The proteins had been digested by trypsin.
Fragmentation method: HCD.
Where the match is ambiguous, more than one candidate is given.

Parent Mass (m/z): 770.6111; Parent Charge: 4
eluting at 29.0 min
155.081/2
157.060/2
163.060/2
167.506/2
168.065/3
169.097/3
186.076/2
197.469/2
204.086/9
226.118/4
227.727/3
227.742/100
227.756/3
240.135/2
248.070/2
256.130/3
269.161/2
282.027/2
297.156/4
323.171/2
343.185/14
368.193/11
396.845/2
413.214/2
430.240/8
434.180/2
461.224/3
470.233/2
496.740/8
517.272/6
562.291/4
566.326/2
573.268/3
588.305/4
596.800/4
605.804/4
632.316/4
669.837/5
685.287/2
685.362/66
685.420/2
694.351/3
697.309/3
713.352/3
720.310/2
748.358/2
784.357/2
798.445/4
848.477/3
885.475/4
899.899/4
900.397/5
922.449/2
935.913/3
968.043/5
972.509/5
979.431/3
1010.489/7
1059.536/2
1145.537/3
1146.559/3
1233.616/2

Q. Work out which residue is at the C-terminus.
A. R (arginine).

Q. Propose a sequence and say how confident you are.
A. GPAAAPASASASALSAGSSSSC[+57.0215]SSSSSLPASPASR
Certainty: 0.99

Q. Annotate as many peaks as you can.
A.
b2	155.081
internal PA	169.097
b3	226.118
internal PAA	240.135
internal SC[+57.0215]	248.070
internal PAS	256.130
a4	269.161
b4	297.156
y7++	343.185
b5	368.193
y4-NH3	413.214
y4	430.240
y5	517.272
y6	588.305
y7	685.362
b9	694.351
y16++	784.357
y8	798.445
y9	885.475
y19++	899.899
y19++ 13C	900.397
y10	972.509
b13	1010.489
y11	1059.536
y13	1233.616

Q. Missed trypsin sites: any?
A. None.

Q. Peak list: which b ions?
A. b2, b3, b4, b5, b9 and b13.